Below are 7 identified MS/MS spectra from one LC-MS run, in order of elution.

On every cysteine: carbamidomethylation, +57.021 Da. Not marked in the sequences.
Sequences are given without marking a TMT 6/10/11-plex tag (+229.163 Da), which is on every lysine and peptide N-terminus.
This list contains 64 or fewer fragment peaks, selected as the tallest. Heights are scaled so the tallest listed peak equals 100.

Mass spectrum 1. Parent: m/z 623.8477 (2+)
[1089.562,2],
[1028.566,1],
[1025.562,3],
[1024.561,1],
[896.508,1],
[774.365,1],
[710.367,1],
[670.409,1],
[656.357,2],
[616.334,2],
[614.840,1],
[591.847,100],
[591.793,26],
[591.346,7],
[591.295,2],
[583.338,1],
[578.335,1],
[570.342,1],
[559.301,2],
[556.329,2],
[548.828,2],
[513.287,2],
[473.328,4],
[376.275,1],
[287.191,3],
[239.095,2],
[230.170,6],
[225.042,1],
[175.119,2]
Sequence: GPEM(ox)NPK
Confidence: fairly high
Assignments: whole tag (230.170), b1 (287.191), y1 (376.275), y2 (473.328), b3 (513.287), y3-NH3 (570.342), prec-CH4SO^2 (591.847), prec-H2O^2 (614.840), y4-CH4SO (670.409), b5-CH4SO (710.367), b5 (774.365), y6-CH4SO (896.508)

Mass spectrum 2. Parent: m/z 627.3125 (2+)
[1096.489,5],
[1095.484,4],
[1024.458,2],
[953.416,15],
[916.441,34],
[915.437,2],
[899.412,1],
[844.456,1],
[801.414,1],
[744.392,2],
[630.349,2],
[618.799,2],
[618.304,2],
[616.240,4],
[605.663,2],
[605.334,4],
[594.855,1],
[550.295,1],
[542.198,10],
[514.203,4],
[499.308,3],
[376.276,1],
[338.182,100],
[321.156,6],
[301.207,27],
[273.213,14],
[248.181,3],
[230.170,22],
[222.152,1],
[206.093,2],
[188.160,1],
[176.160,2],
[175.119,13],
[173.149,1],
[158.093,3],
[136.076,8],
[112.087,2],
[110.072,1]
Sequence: APTMNGDYR
Confidence: high
Assignments: imm(R-NH3) (112.087), imm(Y) (136.076), y1-NH3 (158.093), y1 (175.119), whole tag (230.170), a1 (273.213), b1 (301.207), y2-NH3 (321.156), y2 (338.182), b3 (499.308), int PTMNGD (616.240), prec-H2O^2 (618.304), prec-NH3^2 (618.799), b4 (630.349), b5 (744.392), b6 (801.414), b7-NH3 (899.412), b7 (916.441), y8 (953.416)

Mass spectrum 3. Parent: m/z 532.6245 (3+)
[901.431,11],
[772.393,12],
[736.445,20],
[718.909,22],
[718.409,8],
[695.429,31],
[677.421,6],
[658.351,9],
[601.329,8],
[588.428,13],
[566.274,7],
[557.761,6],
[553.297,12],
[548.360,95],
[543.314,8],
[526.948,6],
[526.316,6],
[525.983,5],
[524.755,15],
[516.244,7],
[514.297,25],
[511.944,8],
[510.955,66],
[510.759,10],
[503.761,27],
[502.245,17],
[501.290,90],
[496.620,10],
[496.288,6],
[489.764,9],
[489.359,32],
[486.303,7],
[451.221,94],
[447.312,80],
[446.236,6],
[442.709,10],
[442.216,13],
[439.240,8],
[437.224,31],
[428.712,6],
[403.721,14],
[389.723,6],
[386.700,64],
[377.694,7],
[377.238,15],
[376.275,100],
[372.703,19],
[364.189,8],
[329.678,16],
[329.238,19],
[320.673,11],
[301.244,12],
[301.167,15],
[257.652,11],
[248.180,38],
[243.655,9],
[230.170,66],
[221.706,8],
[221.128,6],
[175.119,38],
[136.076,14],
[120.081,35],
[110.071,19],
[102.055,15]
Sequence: FHSGNEFTAK
Confidence: high
Assignments: imm(E) (102.055), imm(H) (110.071), imm(F) (120.081), whole tag (230.170), b2^2 (257.652), b3^2 (301.167), b4-H2O^2 (320.673), b4^2 (329.678), y1 (376.275), b1 (377.238), b5-H2O^2 (377.694), b5^2 (386.700), b6-H2O^2 (442.216), b6-NH3^2 (442.709), y2 (447.312), b6^2 (451.221), a2 (486.303), b2-H2O (496.288), b2 (514.297), b7-NH3^2 (516.244), b7^2 (524.755), prec-NH3^3 (526.948), y3 (548.360), b8-H2O^2 (566.274), b3 (601.329), b4 (658.351), y4-H2O (677.421), y4 (695.429), b5 (772.393), b6 (901.431)

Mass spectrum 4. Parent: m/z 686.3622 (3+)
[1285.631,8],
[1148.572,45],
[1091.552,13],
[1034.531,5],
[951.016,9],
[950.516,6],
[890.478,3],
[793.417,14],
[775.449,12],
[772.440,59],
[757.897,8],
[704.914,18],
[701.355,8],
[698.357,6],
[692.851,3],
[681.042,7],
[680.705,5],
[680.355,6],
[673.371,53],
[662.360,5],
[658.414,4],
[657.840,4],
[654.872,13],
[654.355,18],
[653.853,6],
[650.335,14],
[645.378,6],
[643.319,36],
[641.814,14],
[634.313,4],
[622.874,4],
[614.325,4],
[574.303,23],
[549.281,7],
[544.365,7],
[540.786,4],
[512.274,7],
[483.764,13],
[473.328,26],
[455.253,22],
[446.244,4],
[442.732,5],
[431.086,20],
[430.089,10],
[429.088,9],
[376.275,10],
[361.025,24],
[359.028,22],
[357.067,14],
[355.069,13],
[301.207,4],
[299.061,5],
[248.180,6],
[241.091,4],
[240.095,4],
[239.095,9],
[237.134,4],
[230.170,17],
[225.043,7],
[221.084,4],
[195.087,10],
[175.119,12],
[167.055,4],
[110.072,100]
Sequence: SEGAVVHGGGSDLITCLR
Confidence: high
Assignments: imm(H) (110.072), y1 (175.119), int HG (195.087), whole tag (230.170), int VH (237.134), b2 (446.244), b7^2 (455.253), b8^2 (483.764), b9^2 (512.274), b10^2 (540.786), y4 (549.281), b4 (574.303), y12-H2O^2 (634.313), b12^2 (641.814), y12^2 (643.319), a5 (645.378), y5 (662.360), b5 (673.371), prec-H2O^3 (680.355), y13^2 (692.851), b13^2 (698.357), b6 (772.440), y6 (775.449), y7 (890.478), y9 (1034.531), y10 (1091.552), y11 (1148.572), y12 (1285.631)

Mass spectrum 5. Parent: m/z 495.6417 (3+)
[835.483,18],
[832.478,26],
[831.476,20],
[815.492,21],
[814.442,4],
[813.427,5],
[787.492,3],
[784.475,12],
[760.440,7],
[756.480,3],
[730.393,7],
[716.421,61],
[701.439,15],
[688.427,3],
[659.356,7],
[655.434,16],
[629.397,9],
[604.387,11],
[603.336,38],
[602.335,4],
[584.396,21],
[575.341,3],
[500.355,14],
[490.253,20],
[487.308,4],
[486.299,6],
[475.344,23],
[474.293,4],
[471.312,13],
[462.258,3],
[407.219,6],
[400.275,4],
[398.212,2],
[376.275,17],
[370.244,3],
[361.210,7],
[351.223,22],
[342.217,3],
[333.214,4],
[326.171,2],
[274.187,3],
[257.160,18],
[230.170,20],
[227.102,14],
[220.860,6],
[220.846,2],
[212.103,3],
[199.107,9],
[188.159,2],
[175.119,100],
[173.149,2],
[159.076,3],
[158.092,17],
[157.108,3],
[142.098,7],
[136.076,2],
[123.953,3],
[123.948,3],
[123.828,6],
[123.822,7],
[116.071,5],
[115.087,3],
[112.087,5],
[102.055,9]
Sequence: GLALAEPEVK
Confidence: high
Assignments: imm(E) (102.055), whole tag (230.170), int PEV (326.171), y4-H2O^2 (342.217), y4^2 (351.223), y1 (376.275), b2 (400.275), b3 (471.312), y2 (475.344), b4 (584.396), y3 (604.387), b5 (655.434), y4 (701.439), a6 (756.480), b6 (784.475)

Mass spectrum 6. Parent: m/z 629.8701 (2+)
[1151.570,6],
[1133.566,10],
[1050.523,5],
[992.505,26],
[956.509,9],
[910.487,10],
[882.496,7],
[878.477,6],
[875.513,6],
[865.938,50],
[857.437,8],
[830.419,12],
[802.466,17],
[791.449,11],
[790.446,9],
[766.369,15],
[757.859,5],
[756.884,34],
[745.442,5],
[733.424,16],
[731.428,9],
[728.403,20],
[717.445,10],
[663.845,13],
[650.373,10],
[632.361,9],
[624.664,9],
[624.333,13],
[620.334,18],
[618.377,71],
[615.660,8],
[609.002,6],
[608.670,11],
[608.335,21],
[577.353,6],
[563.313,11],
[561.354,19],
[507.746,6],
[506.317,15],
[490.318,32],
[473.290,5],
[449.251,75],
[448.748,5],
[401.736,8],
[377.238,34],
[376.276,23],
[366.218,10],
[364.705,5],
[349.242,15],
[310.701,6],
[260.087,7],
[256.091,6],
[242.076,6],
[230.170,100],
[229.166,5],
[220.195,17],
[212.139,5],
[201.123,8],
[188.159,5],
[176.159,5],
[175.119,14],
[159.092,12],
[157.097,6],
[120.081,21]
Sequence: FSLPAPLER
Confidence: fairly high
Assignments: imm(F) (120.081), y1 (175.119), whole tag (230.170), a1 (349.242), b1 (377.238), b3 (577.353), a5 (717.445), b5 (745.442), y8 (882.496)

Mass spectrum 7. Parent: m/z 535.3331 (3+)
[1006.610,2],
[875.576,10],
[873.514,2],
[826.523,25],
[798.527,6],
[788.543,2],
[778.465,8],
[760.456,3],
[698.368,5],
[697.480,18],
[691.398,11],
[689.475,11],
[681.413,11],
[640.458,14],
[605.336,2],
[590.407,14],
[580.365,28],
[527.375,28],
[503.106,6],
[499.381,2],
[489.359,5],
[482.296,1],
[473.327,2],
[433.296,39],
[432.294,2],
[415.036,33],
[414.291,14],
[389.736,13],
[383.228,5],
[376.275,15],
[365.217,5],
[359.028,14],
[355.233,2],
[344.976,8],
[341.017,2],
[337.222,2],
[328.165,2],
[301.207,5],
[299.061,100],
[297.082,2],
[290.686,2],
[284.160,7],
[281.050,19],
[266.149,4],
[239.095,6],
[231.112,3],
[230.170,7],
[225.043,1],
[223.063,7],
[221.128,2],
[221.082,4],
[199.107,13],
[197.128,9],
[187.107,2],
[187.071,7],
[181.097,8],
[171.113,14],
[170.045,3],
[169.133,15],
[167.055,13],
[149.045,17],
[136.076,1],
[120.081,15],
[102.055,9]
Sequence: ALLIGEPTFGK
Confidence: high
Assignments: imm(E) (102.055), imm(F) (120.081), whole tag (230.170), y3^2 (290.686), b1 (301.207), y1 (376.275), y5^2 (389.736), b2 (414.291), y2 (433.296), a3 (499.381), b3 (527.375), y3 (580.365), b4 (640.458), y4 (681.413), b5 (697.480), y5-H2O (760.456), y5 (778.465), a6 (798.527), b6 (826.523), b8-H2O (1006.610)

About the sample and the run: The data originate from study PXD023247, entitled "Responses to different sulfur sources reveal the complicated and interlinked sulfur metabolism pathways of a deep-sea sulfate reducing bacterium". Biological source: Oceanidesulfovibrio marinus. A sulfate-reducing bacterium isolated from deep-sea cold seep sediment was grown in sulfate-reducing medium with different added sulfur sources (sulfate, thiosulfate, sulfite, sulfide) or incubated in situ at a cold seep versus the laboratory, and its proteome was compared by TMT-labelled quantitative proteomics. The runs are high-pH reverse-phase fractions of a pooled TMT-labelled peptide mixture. Cells lysed by sonication in 8 M urea; reduced, alkylated, trypsin digested; TMT labelled, pooled; high-pH reverse-phase fractionation; nanoLC-MS/MS on Q Exactive Plus, NSI positive mode, data-dependent acquisition. The sample: run type: fraction series; strain: CS1; material: cells. The peptides result from digestion with trypsin. Spectra from Q Exactive Plus, fragmentation method HCD.